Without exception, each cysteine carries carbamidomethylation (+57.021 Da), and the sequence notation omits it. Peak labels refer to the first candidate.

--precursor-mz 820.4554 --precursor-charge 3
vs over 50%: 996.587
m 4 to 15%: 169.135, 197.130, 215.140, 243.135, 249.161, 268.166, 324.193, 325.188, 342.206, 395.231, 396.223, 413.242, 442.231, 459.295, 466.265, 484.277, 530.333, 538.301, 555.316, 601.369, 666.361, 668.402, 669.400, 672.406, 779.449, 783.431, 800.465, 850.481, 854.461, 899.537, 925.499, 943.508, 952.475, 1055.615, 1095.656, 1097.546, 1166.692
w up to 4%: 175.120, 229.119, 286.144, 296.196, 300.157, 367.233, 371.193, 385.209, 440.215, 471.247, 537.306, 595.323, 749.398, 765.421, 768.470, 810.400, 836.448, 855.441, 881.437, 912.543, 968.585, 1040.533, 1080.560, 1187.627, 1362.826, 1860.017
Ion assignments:
169.135 → internal-PV-CO
197.130 → internal-PV
215.140 → a2
229.119 → internal-LD
243.135 → b2
268.166 → internal-PVA
296.196 → internal-VPV
300.157 → internal-ALD
324.193 → b3-H2O
325.188 → internal-PVQ
342.206 → b3
367.233 → internal-PVAV
371.193 → internal-AALD
395.231 → b4-H2O
396.223 → internal-PVQA
413.242 → b4
459.295 → y5
466.265 → b5-H2O
484.277 → b5
530.333 → y6
537.306 → b6-H2O
538.301 → internal-PVQAAA
555.316 → b6
601.369 → y7
668.402 → b7
672.406 → y8
765.421 → b8-H2O
783.431 → b8
800.465 → y9
836.448 → b9-H2O
854.461 → b9
899.537 → y10
925.499 → b10
996.587 → y11
1040.533 → b11
1095.656 → y12
1097.546 → b12
1166.692 → y13
1362.826 → y15
Suggested sequence: EIVAAALDAADGPVAVPVQAAAGALAK
Est. probability: 99%
Chemical formula: C109H183N29O35
Monoisotopic mass: 2458.3431 Da
Precursor mass error: +0.5 ppm
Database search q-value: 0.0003
Protein: Soluble hydrogenase 42 kDa subunit (SRIMR7_19485, A0ABY3Z7C0)
Protein positions: 304-330
Taxon: Streptomyces rimosus
Measured neutral mass: 2458.344 Da

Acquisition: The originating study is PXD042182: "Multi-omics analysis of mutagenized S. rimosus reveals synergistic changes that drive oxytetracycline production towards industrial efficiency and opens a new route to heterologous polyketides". The sample comes from Streptomyces rimosus subsp. rimosus. Multi-omics comparison of wild-type Streptomyces rimosus with a classical-mutagenesis oxytetracycline hyperproducer, and a derivative in which the oxytetracycline cluster was deleted, grown in mannitol minimal medium. Label-free proteomes were taken during the oxytetracycline production phase (24 h) in biological triplicates. The runs here are MaxQuant peak-list partitions that each contain spectra from all samples. Sample details: material: cells. For digestion, trypsin was used. Instrument | Q Exactive HF. Processing: isotope clusters collapsed and converted to charge 1; other peaks left as measured.